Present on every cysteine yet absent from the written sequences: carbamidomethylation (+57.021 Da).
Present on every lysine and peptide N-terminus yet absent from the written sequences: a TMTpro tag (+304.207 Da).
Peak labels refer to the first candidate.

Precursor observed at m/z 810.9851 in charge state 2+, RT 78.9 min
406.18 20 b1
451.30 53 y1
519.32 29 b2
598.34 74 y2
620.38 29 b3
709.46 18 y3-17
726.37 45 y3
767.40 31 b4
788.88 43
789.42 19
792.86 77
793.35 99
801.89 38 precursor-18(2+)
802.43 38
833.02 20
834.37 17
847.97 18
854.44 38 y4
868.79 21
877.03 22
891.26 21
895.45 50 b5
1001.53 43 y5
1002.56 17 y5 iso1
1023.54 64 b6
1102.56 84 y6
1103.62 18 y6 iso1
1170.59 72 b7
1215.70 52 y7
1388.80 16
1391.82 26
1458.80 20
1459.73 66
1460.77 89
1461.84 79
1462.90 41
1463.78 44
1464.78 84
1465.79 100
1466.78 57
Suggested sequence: TITFQQFK
Confidence: almost certain, 99%
Modifications: only the fixed ones | Calculated monoisotopic mass: 1619.9532 Da | Mass error: +1.5 ppm | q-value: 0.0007 | Protein match: Tubulin polymerization promoting protein family member 2 (TPPP2, F7GL65) | Organism: Macaca mulatta | Neutral mass: 1619.956 Da

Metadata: Source species: Macaca mulatta. Experimental condition: run type: fraction series; material: seminal fluid; mixed conditions: pre-THC, moderate THC, heavy THC and post-discontinuation samples plus pooled reference. Digestion of the proteins employed trypsin. Spectra were acquired on Orbitrap Fusion. MS2 resolution: low (0.5 m/z tolerance).